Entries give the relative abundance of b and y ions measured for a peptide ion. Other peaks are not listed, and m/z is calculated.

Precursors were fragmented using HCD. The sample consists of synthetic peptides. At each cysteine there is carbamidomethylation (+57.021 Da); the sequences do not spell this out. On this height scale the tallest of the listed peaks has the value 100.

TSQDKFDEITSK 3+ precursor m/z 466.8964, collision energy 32
147.113|51 y(1)
168.100|1 y(3)++
189.087|50 b(2)
224.642|3 y(4)++
234.145|91 y(2)
317.146|1 b(3)
335.193|100 y(3)
354.172|7 b(6)++
411.685|2 b(7)++
420.211|2 y(7)++
432.173|4 b(4)
448.277|40 y(4)
484.258|17 y(8)++
541.772|33 y(9)++
577.319|38 y(5)
583.272|1 b(10)++
605.801|13 y(10)++
649.317|82 y(11)++
692.346|50 y(6)
707.336|3 b(6)
822.363|6 b(7)
839.415|60 y(7)
951.405|6 b(8)
967.509|14 y(8)
1064.490|6 b(9)
1082.536|17 y(9)

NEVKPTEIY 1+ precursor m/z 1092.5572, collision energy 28
182.081|2 y(1)
244.093|82 b(2)
295.165|2 y(2)
343.161|100 b(3)
471.256|6 b(4)
568.309|5 b(5)
622.308|50 y(5)
750.403|24 y(6)
798.399|14 b(7)
849.472|7 y(7)
911.483|14 b(8)

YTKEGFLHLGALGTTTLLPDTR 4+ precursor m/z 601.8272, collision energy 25
175.119|2 y(1)
244.627|20 y(4)++
265.118|2 b(2)
276.167|27 y(2)
301.169|6 y(5)++
357.711|1 y(6)++
391.194|2 y(3)
408.235|1 y(7)++
488.246|100 y(4)
488.748|1 b(8)++
496.933|1 b(14)+++
509.282|1 y(9)++
522.256|1 b(4)
545.290|2 b(9)++
564.298|2 b(16)+++
573.801|2 b(10)++
601.330|37 y(5)
601.993|45 b(17)+++
609.319|3 b(11)++
628.351|1 y(18)+++
665.861|3 b(12)++
694.372|5 b(13)++
710.381|2 b(20)+++
714.414|12 y(6)
744.896|7 b(14)++
795.420|6 b(15)++
815.462|6 y(7)
845.944|19 b(16)++
902.486|14 b(17)++
959.028|2 b(18)++

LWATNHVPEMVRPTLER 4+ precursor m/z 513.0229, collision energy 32
175.119|6 y(1)
300.171|11 b(2)
304.162|1 y(2)
308.177|1 y(5)++
362.182|4 b(6)++
409.889|4 y(10)+++
435.761|1 y(7)++
472.255|1 b(4)
488.598|5 y(12)+++
501.282|7 y(8)++
526.612|5 y(13)+++
560.295|9 y(14)+++
565.803|3 y(9)++
583.974|42 y(15)+++
586.298|1 b(5)
614.329|100 y(10)++
646.000|18 y(16)+++
663.864|19 y(11)++
723.357|4 b(6)
732.393|11 y(12)++
789.414|6 y(13)++
839.938|4 y(14)++
875.457|1 y(15)++
1227.651|1 y(10)

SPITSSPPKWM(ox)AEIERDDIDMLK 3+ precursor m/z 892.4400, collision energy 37
147.113|43 y(1)
185.092|100 b(2)
260.197|14 y(2)
298.176|49 b(3)
399.224|25 b(4)
849.402|29 y(7)
890.916|21 y(14)++
954.963|6 y(15)++
971.472|30 b(17)++
1003.490|25 y(16)++
1052.016|43 y(17)++
1095.532|16 y(18)++
1189.572|19 y(20)++

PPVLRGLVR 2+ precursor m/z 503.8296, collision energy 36
175.119|100 y(1)
195.113|5 b(2)
274.187|3 y(2)
294.181|11 b(3)
300.701|1 y(5)++
357.243|6 y(6)++
406.777|4 y(7)++
407.265|5 b(4)
416.774|5 b(8)++
444.293|29 y(4)
455.303|93 y(8)++
563.366|8 b(5)
600.394|3 y(5)
713.478|4 y(6)
733.472|13 b(7)
812.547|4 y(7)
832.540|30 b(8)
909.599|19 y(8)

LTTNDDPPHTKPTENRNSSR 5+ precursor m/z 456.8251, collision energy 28
215.139|8 b(2)
354.176|3 y(9)+++
367.189|6 y(6)++
430.557|1 y(11)+++
476.243|11 y(12)+++
482.234|2 y(8)++
508.594|16 y(13)+++
530.760|14 y(9)++
540.945|100 y(14)+++
545.257|1 b(5)
579.287|5 y(15)+++
594.808|3 y(10)++
617.630|12 y(16)+++
644.645|1 b(17)+++
645.331|6 y(11)++
655.644|20 y(17)+++
660.284|1 b(6)
689.326|2 y(18)+++
713.861|3 y(12)++
762.387|5 y(13)++
810.914|3 y(14)++

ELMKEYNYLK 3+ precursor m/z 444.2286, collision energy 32
147.113|100 y(1)
243.134|5 b(2)
251.638|1 b(4)++
260.197|74 y(2)
269.155|4 y(4)++
350.687|5 y(5)++
374.174|6 b(3)
423.260|60 y(3)
479.256|50 y(7)++
502.269|5 b(4)
537.303|54 y(4)
544.776|23 y(8)++
601.318|2 y(9)++
631.312|1 b(5)
700.366|36 y(5)
794.375|19 b(6)
829.409|66 y(6)
908.418|1 b(7)
957.504|18 y(7)
1088.544|1 y(8)

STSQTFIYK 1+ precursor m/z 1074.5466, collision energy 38
147.113|45 y(1)
189.087|81 b(2)
310.176|100 y(2)
404.178|17 b(4)
423.260|24 y(3)
505.225|45 b(5)
570.329|17 y(4)